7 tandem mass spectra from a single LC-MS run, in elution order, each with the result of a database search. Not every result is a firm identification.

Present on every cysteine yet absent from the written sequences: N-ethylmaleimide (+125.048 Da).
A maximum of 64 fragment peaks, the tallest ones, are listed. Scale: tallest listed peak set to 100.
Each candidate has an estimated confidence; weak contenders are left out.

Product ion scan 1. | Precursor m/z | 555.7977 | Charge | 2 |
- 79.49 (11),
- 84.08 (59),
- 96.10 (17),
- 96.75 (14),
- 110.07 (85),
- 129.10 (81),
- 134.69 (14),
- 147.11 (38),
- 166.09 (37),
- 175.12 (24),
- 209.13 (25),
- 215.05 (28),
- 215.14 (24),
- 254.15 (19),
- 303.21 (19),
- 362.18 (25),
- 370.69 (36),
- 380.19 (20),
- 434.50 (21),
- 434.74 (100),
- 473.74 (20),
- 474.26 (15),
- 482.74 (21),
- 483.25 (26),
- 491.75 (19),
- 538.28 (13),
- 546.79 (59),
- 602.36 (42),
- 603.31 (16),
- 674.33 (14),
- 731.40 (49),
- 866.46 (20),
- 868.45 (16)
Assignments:
m/z 84.08: immonium K-NH3
m/z 110.07: immonium H
m/z 129.10: y1-H2O
m/z 147.11: y1
m/z 215.14: a2
m/z 303.21: y2
m/z 362.18: b3-H2O
m/z 380.19: b3
m/z 434.74: y7^2
m/z 473.74: b8-H2O^2
m/z 482.74: b8^2
m/z 483.25: b8^2 M+1
m/z 546.79: parent-H2O^2
m/z 602.36: y5
m/z 731.40: y6
Match: ELHEEAVRK (99%)
Chemical formula: C47H79N15O16
Calculated monoisotopic mass: 1109.5829 Da
Backbone bonds with an ion: 5 of 8

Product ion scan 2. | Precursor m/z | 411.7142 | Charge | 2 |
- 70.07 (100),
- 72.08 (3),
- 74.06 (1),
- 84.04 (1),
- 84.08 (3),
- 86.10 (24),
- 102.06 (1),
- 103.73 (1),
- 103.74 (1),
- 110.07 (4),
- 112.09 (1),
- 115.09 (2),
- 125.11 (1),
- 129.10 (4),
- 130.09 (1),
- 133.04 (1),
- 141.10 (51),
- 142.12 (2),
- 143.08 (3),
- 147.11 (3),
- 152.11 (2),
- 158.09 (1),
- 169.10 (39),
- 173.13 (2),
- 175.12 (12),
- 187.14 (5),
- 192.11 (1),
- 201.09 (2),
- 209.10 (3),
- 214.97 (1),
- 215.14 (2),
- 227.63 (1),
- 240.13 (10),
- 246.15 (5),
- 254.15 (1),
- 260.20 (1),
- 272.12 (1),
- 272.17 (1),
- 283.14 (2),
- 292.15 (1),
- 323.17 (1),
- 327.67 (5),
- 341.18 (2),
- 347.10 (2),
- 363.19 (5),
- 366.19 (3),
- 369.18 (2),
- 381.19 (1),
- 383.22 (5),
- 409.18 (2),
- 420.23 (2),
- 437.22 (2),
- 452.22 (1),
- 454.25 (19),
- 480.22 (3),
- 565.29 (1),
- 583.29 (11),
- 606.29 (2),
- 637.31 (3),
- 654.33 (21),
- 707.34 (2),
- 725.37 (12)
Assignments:
m/z 70.07: immonium P
m/z 110.07: immonium H
m/z 112.09: immonium R-NH3
m/z 158.09: y1-NH3
m/z 175.12: y1
m/z 227.63: y4^2
m/z 246.15: y2
m/z 272.12: b3
m/z 341.18: a4
m/z 366.19: y3-NH3
m/z 369.18: b4
m/z 383.22: y3
m/z 437.22: y4-NH3
m/z 454.25: y4
Match: SSPPAHAR (80%) or anything else (20%)

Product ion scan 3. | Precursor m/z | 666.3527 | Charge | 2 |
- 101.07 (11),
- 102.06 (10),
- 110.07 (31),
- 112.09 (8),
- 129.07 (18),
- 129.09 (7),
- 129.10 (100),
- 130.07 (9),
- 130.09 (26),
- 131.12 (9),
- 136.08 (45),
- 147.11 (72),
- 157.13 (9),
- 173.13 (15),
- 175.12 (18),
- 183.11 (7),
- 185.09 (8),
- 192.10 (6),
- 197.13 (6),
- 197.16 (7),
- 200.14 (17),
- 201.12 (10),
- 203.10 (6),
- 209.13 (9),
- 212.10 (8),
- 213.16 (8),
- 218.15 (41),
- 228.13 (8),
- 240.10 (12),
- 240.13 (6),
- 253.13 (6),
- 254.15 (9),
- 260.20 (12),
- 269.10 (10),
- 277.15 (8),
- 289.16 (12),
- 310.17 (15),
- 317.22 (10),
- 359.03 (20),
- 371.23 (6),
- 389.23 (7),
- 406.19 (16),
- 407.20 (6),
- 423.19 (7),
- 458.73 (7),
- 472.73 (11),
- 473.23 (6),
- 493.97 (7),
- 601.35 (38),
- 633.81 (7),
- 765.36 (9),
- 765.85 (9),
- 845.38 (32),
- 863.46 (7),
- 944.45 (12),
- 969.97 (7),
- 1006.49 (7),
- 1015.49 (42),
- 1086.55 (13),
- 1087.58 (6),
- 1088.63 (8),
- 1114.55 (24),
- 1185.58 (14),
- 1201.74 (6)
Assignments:
m/z 102.06: immonium E
m/z 112.09: immonium R-NH3
m/z 129.10: y1-H2O
m/z 130.09: y1-NH3
m/z 147.11: y1
m/z 157.13: a2
m/z 200.14: y2-H2O
m/z 201.12: y2-NH3
m/z 218.15: y2
m/z 317.22: y3
m/z 371.23: y4-NH3
m/z 423.19: b7^2
m/z 472.73: b8^2
m/z 845.38: b7
m/z 944.45: b8
m/z 1015.49: b9
m/z 1114.55: b10
m/z 1185.58: b11
Match: LAREEMDVAVAK (90%)
Chemical formula: C56H98N16O19S
Calculated monoisotopic mass: 1330.6915 Da
Backbone bonds with an ion: 5 of 11

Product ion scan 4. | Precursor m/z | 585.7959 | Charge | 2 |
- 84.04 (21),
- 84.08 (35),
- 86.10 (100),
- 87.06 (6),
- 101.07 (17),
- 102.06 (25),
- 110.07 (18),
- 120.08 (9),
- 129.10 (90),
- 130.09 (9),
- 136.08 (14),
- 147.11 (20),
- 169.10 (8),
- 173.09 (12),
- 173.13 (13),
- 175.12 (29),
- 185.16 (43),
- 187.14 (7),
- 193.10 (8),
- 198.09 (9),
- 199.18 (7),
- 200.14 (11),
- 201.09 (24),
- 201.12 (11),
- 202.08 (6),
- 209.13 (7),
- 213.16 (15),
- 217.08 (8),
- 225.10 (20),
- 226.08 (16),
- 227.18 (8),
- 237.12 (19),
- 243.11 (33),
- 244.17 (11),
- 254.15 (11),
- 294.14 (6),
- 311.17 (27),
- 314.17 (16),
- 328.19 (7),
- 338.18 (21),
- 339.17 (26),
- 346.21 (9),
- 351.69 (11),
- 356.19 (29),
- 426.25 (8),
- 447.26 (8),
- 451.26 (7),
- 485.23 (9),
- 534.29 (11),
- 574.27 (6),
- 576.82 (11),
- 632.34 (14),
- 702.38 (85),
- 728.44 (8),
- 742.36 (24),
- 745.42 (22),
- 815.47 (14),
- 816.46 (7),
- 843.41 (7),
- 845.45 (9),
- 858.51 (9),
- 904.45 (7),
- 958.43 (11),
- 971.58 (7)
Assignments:
m/z 84.04: immonium Q-NH3
m/z 84.08: immonium K-NH3
m/z 86.10: immonium L/I
m/z 101.07: immonium Q
m/z 129.10: y1-H2O
m/z 130.09: y1-NH3
m/z 147.11: y1
m/z 185.16: a2
m/z 213.16: b2
m/z 328.19: b3
m/z 574.27: y4
m/z 742.36: y6
m/z 843.41: y7
m/z 958.43: y8
Match: VLDTPAACQK (99%)
Chemical formula: C50H83N13O17S
Calculated monoisotopic mass: 1169.5751 Da
Backbone bonds with an ion: 5 of 9
Likely interfering peptide: AELLLEEAKR, charge 2, m/z 586.34; its peaks: y1 175.12, b2 201.09, b3 314.17, y5 632.34, y6 745.42, y7 858.51

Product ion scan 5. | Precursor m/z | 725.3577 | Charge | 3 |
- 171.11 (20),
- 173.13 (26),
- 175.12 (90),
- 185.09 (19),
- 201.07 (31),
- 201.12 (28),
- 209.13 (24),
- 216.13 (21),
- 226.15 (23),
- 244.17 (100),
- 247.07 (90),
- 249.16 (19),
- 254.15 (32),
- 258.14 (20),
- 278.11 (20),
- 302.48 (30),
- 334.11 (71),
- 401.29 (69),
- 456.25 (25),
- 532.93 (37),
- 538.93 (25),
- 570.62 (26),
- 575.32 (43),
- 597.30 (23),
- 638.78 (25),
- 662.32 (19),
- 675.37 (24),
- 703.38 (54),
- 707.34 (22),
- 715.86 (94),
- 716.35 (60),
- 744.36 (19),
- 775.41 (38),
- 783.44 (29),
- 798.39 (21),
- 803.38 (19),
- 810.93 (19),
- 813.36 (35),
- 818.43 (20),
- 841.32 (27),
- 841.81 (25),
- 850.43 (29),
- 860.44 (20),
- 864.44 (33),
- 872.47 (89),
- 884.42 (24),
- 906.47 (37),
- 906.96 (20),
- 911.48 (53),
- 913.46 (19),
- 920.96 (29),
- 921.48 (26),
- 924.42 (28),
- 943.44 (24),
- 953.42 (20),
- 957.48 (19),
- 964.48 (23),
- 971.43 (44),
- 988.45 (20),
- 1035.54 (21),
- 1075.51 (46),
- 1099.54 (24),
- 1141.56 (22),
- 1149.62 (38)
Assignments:
m/z 201.12: a2
m/z 247.07: y1
m/z 334.11: y2
m/z 597.30: b5
m/z 707.34: b13-NH3^2
m/z 715.86: b13^2
m/z 744.36: y6
m/z 813.36: b7
m/z 864.44: b16^2
m/z 884.42: b8
m/z 920.96: b17^2
m/z 943.44: a9
m/z 953.42: b9-H2O
m/z 964.48: b18^2
m/z 971.43: b9
m/z 1075.51: y9
m/z 1099.54: b10
Match: VERPDSEASKPPHPSLLSC (99%)
Chemical formula: C93H148N26O32S
Calculated monoisotopic mass: 2173.0474 Da
Backbone bonds with an ion: 9 of 18

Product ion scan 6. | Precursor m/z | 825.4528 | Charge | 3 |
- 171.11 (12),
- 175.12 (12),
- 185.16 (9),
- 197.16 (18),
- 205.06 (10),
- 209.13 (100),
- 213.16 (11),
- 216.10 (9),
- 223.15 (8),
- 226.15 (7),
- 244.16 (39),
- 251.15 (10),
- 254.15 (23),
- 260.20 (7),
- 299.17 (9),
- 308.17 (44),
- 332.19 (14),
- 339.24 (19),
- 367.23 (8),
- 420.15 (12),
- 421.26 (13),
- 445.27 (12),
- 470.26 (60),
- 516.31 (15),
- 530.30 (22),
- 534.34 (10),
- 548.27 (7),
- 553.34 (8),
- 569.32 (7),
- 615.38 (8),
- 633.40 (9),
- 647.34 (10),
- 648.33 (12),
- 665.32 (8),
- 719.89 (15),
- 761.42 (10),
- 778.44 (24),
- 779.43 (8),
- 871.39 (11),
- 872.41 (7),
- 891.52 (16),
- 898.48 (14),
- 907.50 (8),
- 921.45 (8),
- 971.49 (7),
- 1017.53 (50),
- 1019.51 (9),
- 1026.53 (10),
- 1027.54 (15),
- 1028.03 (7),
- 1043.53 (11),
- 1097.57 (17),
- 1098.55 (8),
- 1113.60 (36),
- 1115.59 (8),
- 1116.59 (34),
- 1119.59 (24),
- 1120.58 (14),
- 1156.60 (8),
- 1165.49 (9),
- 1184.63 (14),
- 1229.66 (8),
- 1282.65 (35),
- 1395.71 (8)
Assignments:
m/z 171.11: b2
m/z 260.20: y2
m/z 308.17: b3
m/z 421.26: b4
m/z 534.34: b5
m/z 633.40: b6
m/z 898.48: y7-NH3
m/z 1027.54: y18^2
m/z 1113.60: y9
m/z 1184.63: y10
Match: LGHILVVDEADKAPTNVTCILK (90%)
Chemical formula: C110H184N28O34S
Calculated monoisotopic mass: 2473.3250 Da
Backbone bonds with an ion: 8 of 21
Likely interfering peptide: GM(ox)NTLVGYDLVPEPK, charge 2, m/z 824.92; its peaks: b2 205.06, y2 244.16, b4 420.15, y4 470.26, y5 569.32, y9 1017.53, y10 1116.59

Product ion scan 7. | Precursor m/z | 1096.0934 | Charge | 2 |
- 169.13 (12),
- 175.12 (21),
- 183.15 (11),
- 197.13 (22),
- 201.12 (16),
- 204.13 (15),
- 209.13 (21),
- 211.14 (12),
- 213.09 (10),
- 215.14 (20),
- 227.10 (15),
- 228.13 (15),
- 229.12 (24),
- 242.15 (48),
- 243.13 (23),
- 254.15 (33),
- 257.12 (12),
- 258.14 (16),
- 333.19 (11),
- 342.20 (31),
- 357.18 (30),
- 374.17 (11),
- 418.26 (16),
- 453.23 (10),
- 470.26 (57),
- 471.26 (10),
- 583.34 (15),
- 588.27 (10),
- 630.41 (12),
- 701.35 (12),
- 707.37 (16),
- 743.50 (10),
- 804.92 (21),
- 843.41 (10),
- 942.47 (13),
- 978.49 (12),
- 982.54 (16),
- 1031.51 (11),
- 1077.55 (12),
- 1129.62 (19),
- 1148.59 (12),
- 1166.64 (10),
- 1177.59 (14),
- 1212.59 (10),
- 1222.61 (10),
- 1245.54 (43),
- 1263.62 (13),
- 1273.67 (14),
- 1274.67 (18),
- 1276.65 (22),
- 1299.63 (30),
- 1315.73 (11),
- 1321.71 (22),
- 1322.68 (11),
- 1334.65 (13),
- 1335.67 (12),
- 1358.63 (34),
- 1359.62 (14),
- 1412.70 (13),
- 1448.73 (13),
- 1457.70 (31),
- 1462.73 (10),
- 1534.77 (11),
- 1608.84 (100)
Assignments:
m/z 201.12: a2
m/z 229.12: b2
m/z 333.19: y2
m/z 342.20: b3
m/z 357.18: internal DIQ
m/z 453.23: b4-NH3
m/z 470.26: b4
m/z 583.34: b5
m/z 707.37: y5
m/z 804.92: y13^2
m/z 982.54: y7
m/z 1077.55: b10-NH3
m/z 1212.59: y9
m/z 1299.63: y10
m/z 1412.70: y11
m/z 1608.84: y13
Match: LDIQLPVISDDFKFQVWK (99%)
Chemical formula: C105H159N23O28
Calculated monoisotopic mass: 2190.1725 Da
Backbone bonds with an ion: 10 of 17

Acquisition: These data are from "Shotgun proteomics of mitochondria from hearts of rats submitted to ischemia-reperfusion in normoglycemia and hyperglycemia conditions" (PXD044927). Sample organism: Rattus norvegicus. Protease used: trypsin. MS/MS acquired on Q Exactive HF.